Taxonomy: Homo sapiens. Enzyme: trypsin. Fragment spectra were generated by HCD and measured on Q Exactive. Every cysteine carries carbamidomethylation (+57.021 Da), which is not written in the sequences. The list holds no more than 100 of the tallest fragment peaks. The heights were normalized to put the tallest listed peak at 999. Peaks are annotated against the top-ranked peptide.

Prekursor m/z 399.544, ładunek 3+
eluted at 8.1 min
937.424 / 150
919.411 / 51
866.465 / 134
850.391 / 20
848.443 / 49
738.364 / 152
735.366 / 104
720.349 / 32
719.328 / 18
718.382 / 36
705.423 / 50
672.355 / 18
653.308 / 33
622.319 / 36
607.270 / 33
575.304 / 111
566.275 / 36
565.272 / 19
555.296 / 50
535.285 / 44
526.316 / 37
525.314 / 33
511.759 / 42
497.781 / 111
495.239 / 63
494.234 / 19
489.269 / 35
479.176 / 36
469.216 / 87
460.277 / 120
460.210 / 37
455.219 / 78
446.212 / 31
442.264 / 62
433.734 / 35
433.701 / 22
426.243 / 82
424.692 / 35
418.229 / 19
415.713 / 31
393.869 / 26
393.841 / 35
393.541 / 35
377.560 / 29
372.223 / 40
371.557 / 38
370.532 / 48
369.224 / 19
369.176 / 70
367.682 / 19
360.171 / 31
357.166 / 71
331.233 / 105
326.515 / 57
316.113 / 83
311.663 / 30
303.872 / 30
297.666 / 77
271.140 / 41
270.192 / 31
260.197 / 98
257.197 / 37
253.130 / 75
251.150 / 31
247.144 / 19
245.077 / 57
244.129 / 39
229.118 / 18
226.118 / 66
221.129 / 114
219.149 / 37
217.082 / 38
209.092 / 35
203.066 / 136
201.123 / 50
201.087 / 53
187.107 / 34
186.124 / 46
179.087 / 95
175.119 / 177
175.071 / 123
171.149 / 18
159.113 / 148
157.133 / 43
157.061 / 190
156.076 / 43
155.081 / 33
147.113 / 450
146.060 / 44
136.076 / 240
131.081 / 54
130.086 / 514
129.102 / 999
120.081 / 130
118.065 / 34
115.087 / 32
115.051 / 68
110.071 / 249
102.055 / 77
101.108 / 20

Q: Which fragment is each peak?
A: 147.113: y_1, 260.197: y_2, 331.233: y_3, 460.277: y_4, 575.304: y_5, 738.364: y_6, 866.465: y_7, 433.734: y_7^2, 497.781: y_8^2, 555.296: y_9^2, 370.532: y_9^3, 203.066: b_2, 622.319: b_5, 311.663: b_5^2, 369.176: b_6^2, 433.701: b_7^2, 937.424: b_8, 469.216: b_8^2, 129.102: y_1-H2O, 130.086: y_1-NH3, 442.264: y_4-H2O, 720.349: y_6-H2O, 848.443: y_7-H2O, 489.269: y_8-NH3^2, 221.129: b_4-H2O^2, 360.171: b_6-H2O^2, 424.692: b_7-H2O^2, 919.411: b_8-H2O, 460.210: b_8-H2O^2, 175.071: a_2, 393.541: p-H2O^3, 393.869: p-NH3^3, 201.087: int. EA, 217.082: int. DE-CO, 244.129: int. DK, 245.077: int. DE, 257.197: int. KK, 316.113: int. DEA, 372.223: int. DKK, 479.176: int. YDEA, 535.285: int. DKKY, 101.108: immonium K, 102.055: immonium E, 136.076: immonium Y

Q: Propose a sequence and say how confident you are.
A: SDKKYDEAIK
Confidence in the match: 0.99